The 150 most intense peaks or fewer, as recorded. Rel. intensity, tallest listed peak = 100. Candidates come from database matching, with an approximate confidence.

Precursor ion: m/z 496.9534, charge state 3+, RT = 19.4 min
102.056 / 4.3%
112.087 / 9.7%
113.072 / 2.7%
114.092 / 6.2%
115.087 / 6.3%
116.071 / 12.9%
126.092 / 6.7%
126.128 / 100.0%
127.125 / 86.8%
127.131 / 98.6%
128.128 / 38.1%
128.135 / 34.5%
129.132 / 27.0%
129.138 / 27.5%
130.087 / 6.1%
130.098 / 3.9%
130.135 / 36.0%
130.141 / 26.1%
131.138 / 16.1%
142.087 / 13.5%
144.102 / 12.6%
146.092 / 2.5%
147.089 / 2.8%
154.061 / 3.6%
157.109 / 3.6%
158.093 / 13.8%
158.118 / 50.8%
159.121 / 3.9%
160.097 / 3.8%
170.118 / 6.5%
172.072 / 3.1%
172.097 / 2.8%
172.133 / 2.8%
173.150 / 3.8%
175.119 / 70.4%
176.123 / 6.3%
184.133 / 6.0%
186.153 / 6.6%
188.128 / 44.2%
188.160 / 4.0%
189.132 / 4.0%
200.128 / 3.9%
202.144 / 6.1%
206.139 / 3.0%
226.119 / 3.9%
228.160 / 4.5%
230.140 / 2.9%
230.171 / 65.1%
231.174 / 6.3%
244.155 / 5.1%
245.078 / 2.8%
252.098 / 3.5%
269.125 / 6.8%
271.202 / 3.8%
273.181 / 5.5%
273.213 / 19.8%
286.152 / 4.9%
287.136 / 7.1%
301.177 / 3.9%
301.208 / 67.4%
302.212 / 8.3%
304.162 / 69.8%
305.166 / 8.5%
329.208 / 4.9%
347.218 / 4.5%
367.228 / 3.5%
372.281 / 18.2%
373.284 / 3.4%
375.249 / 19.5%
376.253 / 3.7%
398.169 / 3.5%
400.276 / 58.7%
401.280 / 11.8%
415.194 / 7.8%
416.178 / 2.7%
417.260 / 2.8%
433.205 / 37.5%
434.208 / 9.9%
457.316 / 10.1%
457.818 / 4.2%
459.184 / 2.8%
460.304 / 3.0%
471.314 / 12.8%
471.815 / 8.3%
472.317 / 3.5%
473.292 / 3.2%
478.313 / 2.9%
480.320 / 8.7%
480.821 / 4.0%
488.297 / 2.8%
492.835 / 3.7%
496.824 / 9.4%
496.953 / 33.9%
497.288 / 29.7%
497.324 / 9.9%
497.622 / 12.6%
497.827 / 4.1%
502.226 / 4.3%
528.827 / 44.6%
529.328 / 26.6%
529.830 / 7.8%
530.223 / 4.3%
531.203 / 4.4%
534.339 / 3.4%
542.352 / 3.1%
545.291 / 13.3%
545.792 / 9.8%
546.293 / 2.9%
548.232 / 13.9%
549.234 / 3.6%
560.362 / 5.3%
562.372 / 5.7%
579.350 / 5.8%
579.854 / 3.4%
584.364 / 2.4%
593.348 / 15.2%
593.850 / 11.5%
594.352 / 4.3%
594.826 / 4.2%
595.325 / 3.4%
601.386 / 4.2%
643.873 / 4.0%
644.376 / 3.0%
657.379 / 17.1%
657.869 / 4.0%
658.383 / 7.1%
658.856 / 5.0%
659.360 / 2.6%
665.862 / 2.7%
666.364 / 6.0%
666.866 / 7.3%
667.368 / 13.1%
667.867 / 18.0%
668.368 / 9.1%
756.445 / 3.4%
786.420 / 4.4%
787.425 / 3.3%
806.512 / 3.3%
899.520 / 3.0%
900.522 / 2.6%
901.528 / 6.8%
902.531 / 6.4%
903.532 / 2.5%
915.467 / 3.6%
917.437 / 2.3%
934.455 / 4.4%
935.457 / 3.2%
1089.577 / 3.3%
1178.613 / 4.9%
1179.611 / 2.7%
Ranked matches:
1) [TMT6plex]-AVPSK[TMT6plex]N[Deamidated]EER (prob. 99%)
Elemental formula: C58[13C]8H111N15[15N]2O21
Theoretical neutral mass: 1487.8350 Da
Error: +2.3 ppm
Cleavages seen: 7 of 8
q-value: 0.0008
Residues whose order the peaks leave open: P3-S4
Annotated peaks:
m/z 102.06: imm E
m/z 112.09: imm R-NH3
m/z 126.13: reporter ion
m/z 127.13: reporter ion
m/z 127.13: reporter ion
m/z 128.13: reporter ion
m/z 128.14: reporter ion
m/z 129.13: reporter ion
m/z 129.14: reporter ion
m/z 130.14: reporter ion
m/z 130.14: reporter ion
m/z 131.14: reporter ion
m/z 157.11: y1-H2O
m/z 158.09: y1-NH3
m/z 175.12: y1
m/z 176.12: y1 isotope
m/z 230.17: cleaved tag
m/z 231.17: cleaved tag isotope
m/z 245.08: int N[Deamidated]E
m/z 273.21: a1
m/z 286.15: y2-H2O
m/z 287.14: y2-NH3
m/z 301.21: b1
m/z 302.21: b1 isotope
m/z 304.16: y2
m/z 305.17: y2 isotope
m/z 372.28: a2
m/z 373.28: a2 isotope
m/z 400.28: b2
m/z 401.28: b2 isotope
m/z 415.19: y3-H2O
m/z 416.18: y3-NH3
m/z 433.21: y3
m/z 434.21: y3 isotope
m/z 471.31: b5++
m/z 471.82: b5++ isotope
m/z 472.32: b5++ 2nd isotope
m/z 473.29: int K[TMT6plex]N[Deamidated]
m/z 496.95: prec+++
m/z 497.29: prec+++ isotope
m/z 497.62: prec+++ 2nd isotope
m/z 528.83: b6++
m/z 529.33: b6++ isotope
m/z 529.83: b6++ 2nd isotope
m/z 530.22: y4-H2O
m/z 531.20: y4-NH3
m/z 542.35: int PSK[TMT6plex]
m/z 545.29: y7++
m/z 545.79: y7++ isotope
m/z 546.29: y7++ 2nd isotope
m/z 548.23: y4
m/z 549.23: y4 isotope
m/z 584.36: b4
m/z 593.35: b7++
m/z 593.85: b7++ isotope
m/z 594.35: b7++ 2nd isotope
m/z 594.83: y8++
m/z 595.33: y8++ isotope
m/z 657.38: int PSK[TMT6plex]N[Deamidated]
m/z 657.87: b8++
m/z 658.38: int PSK[TMT6plex]N[Deamidated] isotope
m/z 786.42: int PSK[TMT6plex]N[Deamidated]E
m/z 787.43: int PSK[TMT6plex]N[Deamidated]E isotope
m/z 915.47: int PSK[TMT6plex]N[Deamidated]EE
m/z 1089.58: y7

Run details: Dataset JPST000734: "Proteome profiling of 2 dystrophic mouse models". The specimen is from Mus musculus. Experimental condition: strain: C57BL/6 background; material: tibialis anterior muscle; health: mixed: healthy and Duchenne muscular dystrophy models; time: 80 weeks of age; multiplexed genotypes: wild type, mdx, mdx52 (3 mice each); fraction: IEF fraction 60. The digestion used trypsin. Instrument and fragmentation method: Q Exactive, HCD.